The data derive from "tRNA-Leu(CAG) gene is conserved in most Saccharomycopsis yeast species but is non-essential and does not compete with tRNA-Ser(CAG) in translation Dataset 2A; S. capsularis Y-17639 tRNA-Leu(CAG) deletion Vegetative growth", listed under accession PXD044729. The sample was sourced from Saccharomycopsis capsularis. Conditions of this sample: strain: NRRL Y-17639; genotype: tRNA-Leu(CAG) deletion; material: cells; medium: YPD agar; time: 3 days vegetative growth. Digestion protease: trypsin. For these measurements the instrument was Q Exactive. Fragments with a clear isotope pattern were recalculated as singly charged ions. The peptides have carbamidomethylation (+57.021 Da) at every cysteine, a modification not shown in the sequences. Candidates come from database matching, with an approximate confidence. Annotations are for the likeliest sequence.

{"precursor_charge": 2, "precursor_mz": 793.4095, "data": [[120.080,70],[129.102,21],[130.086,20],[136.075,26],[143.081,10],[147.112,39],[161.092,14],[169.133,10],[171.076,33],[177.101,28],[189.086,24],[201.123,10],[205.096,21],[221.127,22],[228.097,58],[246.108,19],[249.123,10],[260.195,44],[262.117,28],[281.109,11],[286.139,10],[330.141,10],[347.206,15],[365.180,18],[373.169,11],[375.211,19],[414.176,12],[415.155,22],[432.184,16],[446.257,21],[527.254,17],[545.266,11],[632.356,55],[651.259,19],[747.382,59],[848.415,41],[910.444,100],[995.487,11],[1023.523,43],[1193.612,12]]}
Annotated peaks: 147.11 [y1]; 260.20 [y2]; 446.26 [y4]; 632.36 [y6]; 747.38 [y7]; 910.44 [y8]; 1023.52 [y9]; 189.09 [b2]; 246.11 [b3]; 129.10 [y1-H2O]; 130.09 [y1-NH3]; 171.08 [b2-H2O]; 228.10 [b3-H2O]; 432.18 [b5-H2O]; 545.27 [b6-H2O]; 161.09 [a2]; 177.10 [int(GF-CO)]; 205.10 [int(GF)]; 262.12 [int(GFG)]; 286.14 [int(VAD)]; 373.17 [int(N(deam)SVA)]; 120.08 [imm. F]; 136.08 [imm. Y]
Proposed peptide: STGFGLIYN(deam)SVADLK
P(correct): 99%
PTMs: deamidation on N9
Calculated monoisotopic mass: 1584.8035 Da
Error: +0.6 ppm
Intensity explained: 74%
Bond coverage: 9 of 14
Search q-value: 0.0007
From protein: 40S ribosomal protein S24 (DASC09_046640, A0AAV5QRH9)
Residues: 69-83
Observed mass: 1584.804 Da
Order taken from the database: S1-T2, F4-L6, S10-V11, A12-D13